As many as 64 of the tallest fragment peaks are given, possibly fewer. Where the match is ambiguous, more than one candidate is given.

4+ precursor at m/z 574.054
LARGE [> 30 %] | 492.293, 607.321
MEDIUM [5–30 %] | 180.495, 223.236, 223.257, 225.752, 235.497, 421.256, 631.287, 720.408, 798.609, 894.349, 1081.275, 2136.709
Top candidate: RFPDDPYKQIELAIDAVFR (highly likely, 90%)
PTMs: none | Elemental formula: C106H161N27O30 | Theoretical neutral mass: 2292.1903 Da | Bond coverage: 5 of 18 | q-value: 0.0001 | Source protein: pyruvate, phosphate dikinase (ppdK, A0A060HQ59) | Organism: Nitrososphaera viennensis | Measured neutral mass: 2292.187 Da
Matched peaks: 607.32 is y5 | 492.29 is y4 | 720.41 is y6 | 631.29 is b5 | 421.26 is y3

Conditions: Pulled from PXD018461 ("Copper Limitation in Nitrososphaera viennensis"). Material from Nitrososphaera viennensis EN76 was analysed. The proteins had been digested by trypsin. Data acquired on Q Exactive Plus. Processing: isotope clusters collapsed and converted to charge 1; other peaks left as measured.